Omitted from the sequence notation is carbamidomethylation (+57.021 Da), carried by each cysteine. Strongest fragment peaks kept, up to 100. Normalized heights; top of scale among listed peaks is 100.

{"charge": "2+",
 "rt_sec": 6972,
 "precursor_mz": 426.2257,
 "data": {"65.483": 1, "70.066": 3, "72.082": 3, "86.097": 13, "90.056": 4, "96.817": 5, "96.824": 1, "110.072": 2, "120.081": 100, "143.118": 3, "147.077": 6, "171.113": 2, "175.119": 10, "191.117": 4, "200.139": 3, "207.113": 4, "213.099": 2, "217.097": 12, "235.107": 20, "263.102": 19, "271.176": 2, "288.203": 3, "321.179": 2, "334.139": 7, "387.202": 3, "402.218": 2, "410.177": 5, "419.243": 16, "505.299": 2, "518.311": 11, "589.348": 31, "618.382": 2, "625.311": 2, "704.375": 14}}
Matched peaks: 175.119 [y1], 288.203 [y2], 419.243 [y3], 518.311 [y4], 589.348 [y5], 704.375 [y6], 263.102 [b2], 334.139 [b3], 271.176 [y2-NH3], 402.218 [y3-NH3], 235.107 [a2], 143.118 [internal-AV-CO], 171.113 [internal-AV], 72.082 [immonium V], 86.097 [immonium L/I], 120.081 [immonium F]
Putative peptide: FDAVMLR (prob. 99%)
Calculated monoisotopic mass: 850.4371 Da
Precursor mass error: -0.3 ppm
Intensity explained: 80%
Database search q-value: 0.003
Observed mass: 850.437 Da
Termini: one end was not made by the enzyme

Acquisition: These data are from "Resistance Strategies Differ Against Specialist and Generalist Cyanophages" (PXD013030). Sample conditions: organism: Synechococcus; treatment: uninfected. Enzyme used for proteolysis: trypsin. Note that the data were acquired on Q Exactive with HCD fragmentation.